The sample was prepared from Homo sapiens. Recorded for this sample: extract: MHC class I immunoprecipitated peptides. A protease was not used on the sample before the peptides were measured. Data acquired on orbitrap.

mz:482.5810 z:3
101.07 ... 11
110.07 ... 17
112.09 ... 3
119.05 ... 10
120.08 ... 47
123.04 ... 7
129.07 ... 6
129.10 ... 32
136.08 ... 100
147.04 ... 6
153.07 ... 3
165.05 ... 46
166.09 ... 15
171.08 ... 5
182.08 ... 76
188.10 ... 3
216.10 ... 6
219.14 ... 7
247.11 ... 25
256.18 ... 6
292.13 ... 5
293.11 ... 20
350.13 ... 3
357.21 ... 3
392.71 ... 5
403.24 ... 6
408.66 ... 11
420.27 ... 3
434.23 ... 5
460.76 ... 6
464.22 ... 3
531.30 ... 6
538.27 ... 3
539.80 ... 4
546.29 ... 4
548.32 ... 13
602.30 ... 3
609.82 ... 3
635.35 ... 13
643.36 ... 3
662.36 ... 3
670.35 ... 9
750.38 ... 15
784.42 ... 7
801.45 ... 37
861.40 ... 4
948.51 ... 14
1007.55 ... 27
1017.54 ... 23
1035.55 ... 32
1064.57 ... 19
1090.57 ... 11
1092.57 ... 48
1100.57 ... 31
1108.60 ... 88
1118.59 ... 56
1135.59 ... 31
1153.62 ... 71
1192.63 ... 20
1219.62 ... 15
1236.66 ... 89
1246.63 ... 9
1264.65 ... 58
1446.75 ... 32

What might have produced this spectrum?
RVFQNRFSTQY
Match confidence: high

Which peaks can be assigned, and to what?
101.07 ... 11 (none)
110.07 ... 17 (none)
112.09 ... 3 (R-17 immonium)
119.05 ... 10 (none)
120.08 ... 47 (b2-17^2)
123.04 ... 7 (none)
129.07 ... 6 (none)
129.10 ... 32 (none)
136.08 ... 100 (Y immonium)
147.04 ... 6 (none)
153.07 ... 3 (none)
165.05 ... 46 (none)
166.09 ... 15 (none)
171.08 ... 5 (none)
182.08 ... 76 (y1)
188.10 ... 3 (none)
216.10 ... 6 (none)
219.14 ... 7 (none)
247.11 ... 25 (none)
256.18 ... 6 (b2)
292.13 ... 5 (y2-18)
293.11 ... 20 (y2-17)
350.13 ... 3 (none)
357.21 ... 3 (none)
392.71 ... 5 (b6-17^2)
403.24 ... 6 (b3)
408.66 ... 11 (none)
420.27 ... 3 (none)
434.23 ... 5 (none)
460.76 ... 6 (none)
464.22 ... 3 (internal FSTQ)
531.30 ... 6 (b4)
538.27 ... 3 (none)
539.80 ... 4 (none)
546.29 ... 4 (none)
548.32 ... 13 (none)
602.30 ... 3 (none)
609.82 ... 3 (none)
635.35 ... 13 (none)
643.36 ... 3 (none)
662.36 ... 3 (none)
670.35 ... 9 (none)
750.38 ... 15 (none)
784.42 ... 7 (b6-17)
801.45 ... 37 (b6)
861.40 ... 4 (none)
948.51 ... 14 (b7)
1007.55 ... 27 (a8)
1017.54 ... 23 (b8-18)
1035.55 ... 32 (b8)
1064.57 ... 19 (none)
1090.57 ... 11 (none)
1092.57 ... 48 (none)
1100.57 ... 31 (none)
1108.60 ... 88 (none)
1118.59 ... 56 (b9-18)
1135.59 ... 31 (none)
1153.62 ... 71 (none)
1192.63 ... 20 (none)
1219.62 ... 15 (none)
1236.66 ... 89 (a10)
1246.63 ... 9 (b10-18)
1264.65 ... 58 (b10)
1446.75 ... 32 (none)

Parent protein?
Ubiquitin recognition factor in ER-associated degradation protein 1 (UFD1, Q92890), residues 13 to 23.

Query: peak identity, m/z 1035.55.
Peak at m/z 1035.55, assigned b8: the first 8 residues (RVFQNRFS), charge 1+.

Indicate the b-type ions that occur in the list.
b2, b3, b4, b6, b7, b8 and b10.